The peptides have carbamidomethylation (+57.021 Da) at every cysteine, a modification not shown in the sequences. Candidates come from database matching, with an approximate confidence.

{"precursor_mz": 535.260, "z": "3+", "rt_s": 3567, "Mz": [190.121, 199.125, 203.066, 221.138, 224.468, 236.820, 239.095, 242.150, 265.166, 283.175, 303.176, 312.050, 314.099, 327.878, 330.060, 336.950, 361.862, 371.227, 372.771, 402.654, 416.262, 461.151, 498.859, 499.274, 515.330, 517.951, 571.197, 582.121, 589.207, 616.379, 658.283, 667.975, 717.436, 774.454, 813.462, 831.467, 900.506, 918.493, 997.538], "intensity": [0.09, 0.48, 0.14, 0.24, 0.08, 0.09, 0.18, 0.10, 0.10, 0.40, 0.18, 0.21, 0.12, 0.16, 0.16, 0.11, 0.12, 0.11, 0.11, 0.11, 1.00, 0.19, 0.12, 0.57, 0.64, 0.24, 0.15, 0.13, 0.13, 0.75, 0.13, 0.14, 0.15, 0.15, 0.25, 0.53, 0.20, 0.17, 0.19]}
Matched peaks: y2 at 303.176 | y3 at 416.262 | y4 at 515.330 | y5 at 616.379 | y6 at 717.436 | y7 at 774.454 | y8 at 831.467 | y9 at 918.493 | b2 at 203.066 | b4 at 461.151 | b5 at 589.207 | y8-H2O at 813.462 | y10-H2O at 997.538 | y10-H2O(2+) at 499.274 | b3-H2O at 314.099 | b5-H2O at 571.197 | internal-LQ at 242.150
First choice: N(deam)SEEQPSGGTTVLQR (high, 99%)
Explained intensity: 59%
Backbone bonds with an ion: 11 of 14
Protein's organism: Homo sapiens
Order not fixed by the main ion series: N1-S2, Q14-R15

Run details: The sample was sourced from Homo sapiens. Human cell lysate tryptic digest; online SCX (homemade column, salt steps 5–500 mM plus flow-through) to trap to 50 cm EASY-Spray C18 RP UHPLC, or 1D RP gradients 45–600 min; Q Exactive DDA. Conditions of this sample: run type: fraction series; material: cell lysate tryptic digest; method: 2D SCX-RP UHPLC-MS/MS, long gradients; fraction: SCX 5 mM salt step. Enzyme: trypsin. Fragment ions were generated by HCD.